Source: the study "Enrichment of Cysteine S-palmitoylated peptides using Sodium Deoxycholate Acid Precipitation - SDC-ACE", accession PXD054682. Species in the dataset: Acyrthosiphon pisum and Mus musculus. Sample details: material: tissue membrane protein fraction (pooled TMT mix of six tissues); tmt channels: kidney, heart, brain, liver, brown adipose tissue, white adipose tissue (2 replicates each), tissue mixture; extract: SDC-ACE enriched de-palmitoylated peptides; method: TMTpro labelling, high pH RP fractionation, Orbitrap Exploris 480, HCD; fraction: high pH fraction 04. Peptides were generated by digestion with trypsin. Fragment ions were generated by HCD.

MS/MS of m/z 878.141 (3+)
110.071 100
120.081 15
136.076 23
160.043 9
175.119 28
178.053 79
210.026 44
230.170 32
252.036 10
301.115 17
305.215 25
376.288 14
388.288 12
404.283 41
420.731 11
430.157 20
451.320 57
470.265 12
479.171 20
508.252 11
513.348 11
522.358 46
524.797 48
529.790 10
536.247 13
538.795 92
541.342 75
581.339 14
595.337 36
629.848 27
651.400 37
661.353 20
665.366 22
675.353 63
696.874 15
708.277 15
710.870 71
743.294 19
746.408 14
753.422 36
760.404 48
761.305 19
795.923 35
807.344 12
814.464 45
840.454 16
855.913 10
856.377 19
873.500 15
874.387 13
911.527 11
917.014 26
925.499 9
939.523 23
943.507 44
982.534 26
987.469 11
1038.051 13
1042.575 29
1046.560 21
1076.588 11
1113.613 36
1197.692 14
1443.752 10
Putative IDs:
  [+304.2071]-VHPN[+0.9840]SVHIC[+57.0215]AVAVEYEAK[+304.2071] (prob. 98%)
Mods: a TMTpro tag on the N-terminus, deamidation on N4, carbamidomethylation on C9 and a TMTpro tag on K18 | Explained intensity: 61% | Backbone bonds with an ion: 16 of 17 | From protein: NADPH--cytochrome P450 reductase (Por, P37040) | Neutral mass: 2631.401 Da
Explained peaks:
mz,ion
110.07,H immonium
136.08,Y immonium
305.22,tag ion
376.29,a1
404.28,b1
420.73,b5^2
451.32,y1
470.27,b6^2
513.35,a2
522.36,y2
529.79,b7-H2O^2
536.25,int. PN[+0.9840]SVH
538.80,b7^2
541.34,b2
595.34,b8^2
651.40,y3
675.35,b9^2
710.87,b10^2
753.42,b4
760.40,b11^2
795.92,b12^2
814.46,y4
840.45,b5
911.53,a6
925.50,y5-H2O
939.52,b6
943.51,y5
1042.58,y6
1076.59,b7
1113.61,y7
1443.75,y10